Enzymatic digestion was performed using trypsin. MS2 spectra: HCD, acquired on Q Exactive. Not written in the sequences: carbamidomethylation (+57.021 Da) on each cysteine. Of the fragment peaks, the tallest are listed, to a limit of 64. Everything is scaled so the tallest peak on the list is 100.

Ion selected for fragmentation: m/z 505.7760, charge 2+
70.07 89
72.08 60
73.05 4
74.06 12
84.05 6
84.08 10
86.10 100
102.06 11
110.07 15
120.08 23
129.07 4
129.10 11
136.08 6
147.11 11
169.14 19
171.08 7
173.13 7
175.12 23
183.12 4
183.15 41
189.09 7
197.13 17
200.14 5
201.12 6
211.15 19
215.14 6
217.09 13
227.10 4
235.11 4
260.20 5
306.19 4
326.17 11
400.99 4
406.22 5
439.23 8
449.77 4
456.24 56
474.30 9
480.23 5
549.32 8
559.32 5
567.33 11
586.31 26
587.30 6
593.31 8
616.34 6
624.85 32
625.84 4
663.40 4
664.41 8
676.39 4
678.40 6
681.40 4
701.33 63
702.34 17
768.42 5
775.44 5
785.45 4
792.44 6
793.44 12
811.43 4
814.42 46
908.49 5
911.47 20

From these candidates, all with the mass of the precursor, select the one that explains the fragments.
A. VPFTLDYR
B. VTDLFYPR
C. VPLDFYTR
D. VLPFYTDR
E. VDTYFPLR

Answer: C
Ion matches (b and y): 5 for A, 4 for B, 8 for C, 4 for D and 3 for E.

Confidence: 0.99
Fragment annotation: 175.12 (y1) | 439.23 (y3) | 586.31 (y4) | 701.33 (y5) | 814.42 (y6) | 911.47 (y7) | 456.24 (y7 2+) | 197.13 (b2) | 169.14 (a2) | 183.15 (PL-CO internal) | 211.15 (PL internal) | 326.17 (PLD internal) | 70.07 (P immonium) | 72.08 (V immonium) | 74.06 (T immonium) | 86.10 (L/I immonium) | 120.08 (F immonium) | 136.08 (Y immonium)